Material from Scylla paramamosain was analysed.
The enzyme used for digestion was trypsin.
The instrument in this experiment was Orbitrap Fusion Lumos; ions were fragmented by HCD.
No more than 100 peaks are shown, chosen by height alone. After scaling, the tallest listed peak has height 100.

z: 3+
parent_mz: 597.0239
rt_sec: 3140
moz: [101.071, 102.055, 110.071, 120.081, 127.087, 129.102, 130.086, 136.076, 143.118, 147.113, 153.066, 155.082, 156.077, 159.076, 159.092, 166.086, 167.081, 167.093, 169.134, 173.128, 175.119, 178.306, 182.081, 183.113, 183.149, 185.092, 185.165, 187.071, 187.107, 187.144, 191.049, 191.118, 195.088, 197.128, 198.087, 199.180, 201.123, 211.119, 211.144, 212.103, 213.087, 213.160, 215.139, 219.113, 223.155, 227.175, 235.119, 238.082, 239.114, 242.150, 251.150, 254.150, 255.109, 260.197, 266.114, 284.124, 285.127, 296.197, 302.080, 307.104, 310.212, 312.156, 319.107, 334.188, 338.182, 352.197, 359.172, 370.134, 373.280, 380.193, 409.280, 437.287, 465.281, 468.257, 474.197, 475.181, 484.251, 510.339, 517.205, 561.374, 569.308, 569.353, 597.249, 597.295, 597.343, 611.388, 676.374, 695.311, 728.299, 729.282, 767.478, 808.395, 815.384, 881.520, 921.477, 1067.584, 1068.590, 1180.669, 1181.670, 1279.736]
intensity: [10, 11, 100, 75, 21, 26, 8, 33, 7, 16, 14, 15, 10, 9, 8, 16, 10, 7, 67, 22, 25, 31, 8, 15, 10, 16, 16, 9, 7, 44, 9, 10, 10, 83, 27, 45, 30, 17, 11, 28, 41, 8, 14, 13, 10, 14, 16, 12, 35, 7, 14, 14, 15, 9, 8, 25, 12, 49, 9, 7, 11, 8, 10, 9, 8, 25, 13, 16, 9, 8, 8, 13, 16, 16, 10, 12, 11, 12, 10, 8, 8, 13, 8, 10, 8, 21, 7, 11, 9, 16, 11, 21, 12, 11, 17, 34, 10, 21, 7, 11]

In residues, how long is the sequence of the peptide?
17 residues long.

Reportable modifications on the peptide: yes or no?
No, none to report.

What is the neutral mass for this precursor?
Computed: 1788.050 Da. Method: (m/z − 1.00728) × 3.

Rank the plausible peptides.
1. LSLPVVLGENGVTHIIK: high

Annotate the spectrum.
147.113 y1, 260.197 y2, 373.280 y3, 187.144 y3 2+, 510.339 y4, 611.388 y5, 767.478 y7, 881.520 y8, 1067.584 y10, 1180.669 y11, 201.123 b2, 1279.736 b13, 129.102 y1-H2O, 130.086 y1-NH3, 183.113 b2-H2O, 296.197 b3-H2O, 173.128 a2, 310.212 internal LPV, 334.188 internal THI-H2O, 338.182 internal VTH, 352.197 internal THI, 409.280 internal LPVV, 465.281 internal THII, 102.055 immonium E, 110.071 immonium H, 1068.590 y10 isotope, 1181.670 y11 isotope

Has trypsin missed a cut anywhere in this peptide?
None.